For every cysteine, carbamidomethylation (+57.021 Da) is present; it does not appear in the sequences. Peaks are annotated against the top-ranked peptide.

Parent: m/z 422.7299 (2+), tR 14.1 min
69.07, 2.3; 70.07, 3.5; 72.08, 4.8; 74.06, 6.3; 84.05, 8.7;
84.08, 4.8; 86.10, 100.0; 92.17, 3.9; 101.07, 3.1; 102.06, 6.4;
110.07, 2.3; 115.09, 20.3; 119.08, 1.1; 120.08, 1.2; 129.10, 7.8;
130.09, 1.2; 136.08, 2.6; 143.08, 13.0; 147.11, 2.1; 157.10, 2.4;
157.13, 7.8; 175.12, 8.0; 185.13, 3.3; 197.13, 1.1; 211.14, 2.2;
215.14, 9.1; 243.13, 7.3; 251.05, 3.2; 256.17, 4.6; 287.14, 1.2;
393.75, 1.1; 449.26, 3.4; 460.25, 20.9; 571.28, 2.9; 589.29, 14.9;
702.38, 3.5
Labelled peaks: 72.08: Imm-V, 84.05: Imm-E-18, 86.10: Imm-L/I, 102.06: Imm-E, 115.09: a2, 129.10: internal GV-28, 143.08: b2, 157.10: internal GV, 157.13: internal AI-28, 175.12: y1, 185.13: internal AI, 215.14: internal IE-28, 243.13: internal IE, 256.17: b3, 287.14: y2-17, 460.25: y4, 571.28: y5-18, 589.29: y5, 702.38: y6
Peptide: AAIEGVER, secure, 99%
Modified residues: none
Elemental formula: C35H61N11O13
Calculated monoisotopic mass: 843.4450 Da
Share of listed intensity explained: 84%
Organism: Aliivibrio salmonicida
Neutral mass: 843.445 Da
Order not shown by the fragments: G5-E7

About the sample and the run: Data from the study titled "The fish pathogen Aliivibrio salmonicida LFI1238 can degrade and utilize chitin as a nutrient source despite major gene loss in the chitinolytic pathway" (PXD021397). Taxon: Aliivibrio salmonicida LFI1238. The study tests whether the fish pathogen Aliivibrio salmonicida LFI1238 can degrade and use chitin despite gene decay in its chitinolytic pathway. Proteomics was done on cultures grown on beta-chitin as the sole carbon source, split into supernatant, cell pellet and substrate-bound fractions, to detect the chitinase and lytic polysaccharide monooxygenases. Conditions of this sample: strain: LFI1238; medium: minimal medium with 1% beta-chitin as sole carbon source; time: mid-exponential phase. Digestion enzyme: trypsin. Mass spectrometer Q Exactive, fragmentation HCD.